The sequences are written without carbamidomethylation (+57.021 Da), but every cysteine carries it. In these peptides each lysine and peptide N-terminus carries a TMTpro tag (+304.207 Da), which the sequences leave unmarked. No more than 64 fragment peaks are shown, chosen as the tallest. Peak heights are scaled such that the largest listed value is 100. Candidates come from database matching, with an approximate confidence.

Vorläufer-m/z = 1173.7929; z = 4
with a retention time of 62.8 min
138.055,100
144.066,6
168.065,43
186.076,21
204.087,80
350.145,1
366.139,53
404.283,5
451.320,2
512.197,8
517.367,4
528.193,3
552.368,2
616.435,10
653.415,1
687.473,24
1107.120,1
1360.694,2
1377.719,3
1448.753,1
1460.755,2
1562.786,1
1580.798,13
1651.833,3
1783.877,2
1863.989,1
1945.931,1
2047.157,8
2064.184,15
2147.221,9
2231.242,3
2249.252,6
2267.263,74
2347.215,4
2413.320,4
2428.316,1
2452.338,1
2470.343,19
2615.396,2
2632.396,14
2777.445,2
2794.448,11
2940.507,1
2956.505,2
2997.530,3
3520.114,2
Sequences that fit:
1) VLVAPPSEEANTTK with an N-glycan of about 2628 Da, composition not settled (fairly confident)
Peak identities: 138.055 is HexNAc fragment, 204.087 is HexNAc, 2267.263 is Y1, 366.139 is HexHexNAc, 168.065 is HexNAc-2H2O, 687.473 is b4, 186.076 is HexNAc-H2O, 2470.343 is Y2, 2064.184 is Y0, 2632.396 is Y3, 2794.448 is Y4, 616.435 is b3, 512.197 is HexHexNAcFuc, 144.066 is HexNAc fragment, 404.283 is b1, 517.367 is b2, 2413.320 is Y1+Fuc, 1377.719 is y10, 528.193 is Hex2HexNAc, 2956.505 is Y5, 451.320 is y1, 552.368 is y2, 1360.694 is y10-NH3, 653.415 is y3, 1448.753 is y11

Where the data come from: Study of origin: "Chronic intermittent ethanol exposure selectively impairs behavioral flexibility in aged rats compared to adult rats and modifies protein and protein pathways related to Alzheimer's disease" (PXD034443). Material from Rattus norvegicus was analysed. Conditions of this sample: material: hippocampus; time: young adult (8 weeks old at start); tmt mix: ethanol gavage and water gavage rats; fraction: 2. The peptides result from digestion with trypsin. These spectra were measured on Q Exactive HF.